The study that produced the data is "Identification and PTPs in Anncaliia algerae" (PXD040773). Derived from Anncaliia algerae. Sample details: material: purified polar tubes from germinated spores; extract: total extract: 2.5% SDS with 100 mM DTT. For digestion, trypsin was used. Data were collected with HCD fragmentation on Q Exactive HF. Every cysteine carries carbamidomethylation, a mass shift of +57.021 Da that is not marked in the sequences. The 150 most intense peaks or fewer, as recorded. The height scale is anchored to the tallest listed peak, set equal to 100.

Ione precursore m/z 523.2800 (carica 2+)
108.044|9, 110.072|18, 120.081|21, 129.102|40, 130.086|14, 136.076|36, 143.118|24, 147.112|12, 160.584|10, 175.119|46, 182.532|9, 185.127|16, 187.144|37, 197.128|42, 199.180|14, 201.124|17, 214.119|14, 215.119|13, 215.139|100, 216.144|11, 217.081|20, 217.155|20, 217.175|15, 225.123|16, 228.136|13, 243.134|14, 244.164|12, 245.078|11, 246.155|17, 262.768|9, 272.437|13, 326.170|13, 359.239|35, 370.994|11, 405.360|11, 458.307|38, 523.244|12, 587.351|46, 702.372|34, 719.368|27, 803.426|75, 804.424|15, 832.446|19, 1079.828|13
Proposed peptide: EITDEVLAR
Confidence: firm
Calculated mass: 1044.5451 Da
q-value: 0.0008
Protein: PWWP domain-containing protein (H312_01537, A0A059F291)
Species: Anncaliia algerae
Neutral mass: 1044.545 Da
Annotation:
175.12 → y_1
185.13 → LA internal
215.14 → a_2
216.14 → a_2 isotope
217.08 → TD internal
225.12 → b_2-H2O
243.13 → b_2
245.08 → DE internal
246.16 → y_2
326.17 → b_3-H2O
359.24 → y_3
458.31 → y_4
587.35 → y_5
702.37 → y_6
803.43 → y_7
804.42 → y_7 isotope